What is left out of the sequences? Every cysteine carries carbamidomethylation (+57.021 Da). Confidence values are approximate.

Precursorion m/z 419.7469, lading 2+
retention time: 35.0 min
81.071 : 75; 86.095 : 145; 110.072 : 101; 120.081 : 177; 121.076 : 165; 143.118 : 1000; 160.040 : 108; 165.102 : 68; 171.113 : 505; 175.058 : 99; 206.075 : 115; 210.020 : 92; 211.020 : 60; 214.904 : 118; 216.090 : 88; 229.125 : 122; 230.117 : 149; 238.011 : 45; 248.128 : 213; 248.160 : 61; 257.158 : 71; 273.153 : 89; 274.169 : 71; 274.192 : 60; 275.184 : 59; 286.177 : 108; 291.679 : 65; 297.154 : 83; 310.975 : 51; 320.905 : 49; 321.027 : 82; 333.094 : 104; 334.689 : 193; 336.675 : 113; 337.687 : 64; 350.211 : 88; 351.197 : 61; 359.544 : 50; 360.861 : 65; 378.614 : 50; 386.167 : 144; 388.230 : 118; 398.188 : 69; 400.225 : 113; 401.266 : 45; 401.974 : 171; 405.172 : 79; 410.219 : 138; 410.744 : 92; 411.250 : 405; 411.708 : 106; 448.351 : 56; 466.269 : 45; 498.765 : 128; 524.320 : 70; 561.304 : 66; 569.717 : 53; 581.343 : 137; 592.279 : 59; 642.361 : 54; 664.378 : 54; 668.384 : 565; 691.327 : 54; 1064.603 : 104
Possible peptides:
#1 GISGLHVR [99%]
Modifications: none
Elemental formula: C36H63N13O10
Calculated monoisotopic mass: 837.4821 Da
Precursor error: -3.4 ppm
Matched intensity: 41%
Cleavages seen: 6 of 7
Termini: one end was not made by the enzyme
Assigned peaks:
81.071 : 75 <unknown>; 86.095 : 145 <imm L/I>; 110.072 : 101 <imm H>; 120.081 : 177 <unknown>; 121.076 : 165 <unknown>; 143.118 : 1000 <a(2)>; 160.040 : 108 <unknown>; 165.102 : 68 <unknown>; 171.113 : 505 <b(2)>; 175.058 : 99 <unknown>; 206.075 : 115 <unknown>; 210.020 : 92 <unknown>; 211.020 : 60 <unknown>; 214.904 : 118 <unknown>; 216.090 : 88 <unknown>; 229.125 : 122 <unknown>; 230.117 : 149 <unknown>; 238.011 : 45 <unknown>; 248.128 : 213 <unknown>; 248.160 : 61 <unknown>; 257.158 : 71 <y(2)-NH3>; 273.153 : 89 <unknown>; 274.169 : 71 <unknown>; 274.192 : 60 <y(2)>; 275.184 : 59 <unknown>; 286.177 : 108 <unknown>; 291.679 : 65 <unknown>; 297.154 : 83 <b(4)-H2O>; 310.975 : 51 <unknown>; 320.905 : 49 <unknown>; 321.027 : 82 <unknown>; 333.094 : 104 <unknown>; 334.689 : 193 <unknown>; 336.675 : 113 <unknown>; 337.687 : 64 <unknown>; 350.211 : 88 <unknown>; 351.197 : 61 <unknown>; 359.544 : 50 <unknown>; 360.861 : 65 <unknown>; 378.614 : 50 <unknown>; 386.167 : 144 <unknown>; 388.230 : 118 <unknown>; 398.188 : 69 <unknown>; 400.225 : 113 <unknown>; 401.266 : 45 <unknown>; 401.974 : 171 <unknown>; 405.172 : 79 <unknown>; 410.219 : 138 <unknown>; 410.744 : 92 <precursor-H2O²⁺>; 411.250 : 405 <y(3)>; 411.708 : 106 <unknown>; 448.351 : 56 <unknown>; 466.269 : 45 <unknown>; 498.765 : 128 <unknown>; 524.320 : 70 <y(4)>; 561.304 : 66 <unknown>; 569.717 : 53 <unknown>; 581.343 : 137 <y(5)>; 592.279 : 59 <unknown>; 642.361 : 54 <unknown>; 664.378 : 54 <b(7)>; 668.384 : 565 <y(6)>; 691.327 : 54 <unknown>; 1064.603 : 104 <unknown>

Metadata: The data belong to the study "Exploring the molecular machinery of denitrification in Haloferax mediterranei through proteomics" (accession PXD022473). Sample organism: Haloferax mediterranei ATCC 33500. Conditions of this sample: strain: R-4 (ATCC 33500); material: membrane fraction (detergent micelles); genotype: wild type; treatment: anaerobic with 50 mM nitrate (denitrifying); time: 6 days anaerobic incubation; medium: 20% salt water with 0.5% yeast extract; extract: Triton X-100 solubilised membrane proteins; method: reversed-phase peptide LC, positive ESI QTOF, Auto MS/MS. Digestion enzyme: trypsin. Spectra were acquired by CID fragmentation.